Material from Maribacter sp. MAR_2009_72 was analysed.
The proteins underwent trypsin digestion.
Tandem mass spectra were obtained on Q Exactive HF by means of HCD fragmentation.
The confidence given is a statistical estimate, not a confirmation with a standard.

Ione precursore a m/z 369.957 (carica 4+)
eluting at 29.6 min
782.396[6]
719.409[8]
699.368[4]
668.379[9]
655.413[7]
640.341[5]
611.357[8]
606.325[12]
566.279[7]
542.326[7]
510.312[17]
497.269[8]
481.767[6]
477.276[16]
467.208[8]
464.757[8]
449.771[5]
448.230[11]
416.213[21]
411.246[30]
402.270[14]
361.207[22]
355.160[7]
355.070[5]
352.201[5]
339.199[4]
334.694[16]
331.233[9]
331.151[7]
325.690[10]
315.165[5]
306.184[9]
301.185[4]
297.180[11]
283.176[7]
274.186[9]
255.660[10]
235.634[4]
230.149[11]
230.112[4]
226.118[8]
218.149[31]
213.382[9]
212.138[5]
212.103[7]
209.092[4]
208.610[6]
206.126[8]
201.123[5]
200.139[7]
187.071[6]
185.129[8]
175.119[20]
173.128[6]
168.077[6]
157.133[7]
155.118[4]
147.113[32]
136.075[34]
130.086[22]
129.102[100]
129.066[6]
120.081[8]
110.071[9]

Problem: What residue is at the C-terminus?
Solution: It is lysine (K).

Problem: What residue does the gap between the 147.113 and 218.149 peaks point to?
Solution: Here the gap is 71.036, a match for alanine (A) with its residue mass of 71.037.

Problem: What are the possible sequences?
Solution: TKADVDKLGM(ox)ALAK (almost certain)

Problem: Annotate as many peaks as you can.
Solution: 129.102 y1-H2O, 130.086 y1-NH3, 147.113 y1, 200.139 y2-H2O, 201.123 y2-NH3, 208.610 b4^2, 212.138 b2-H2O, 218.149 y2, 230.149 b2, 283.176 y8^3, 301.185 b3, 315.165 internal KAD, 331.233 y3, 402.270 y4, 416.213 b4, 449.771 y9-CH4SO^2, 464.757 b9^2, 481.767 y9^2, 497.269 b5-H2O, 542.326 y6-CH4SO, 606.325 y6, 655.413 y7-CH4SO, 719.409 y7

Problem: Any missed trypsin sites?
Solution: 2 (after K2 and K7).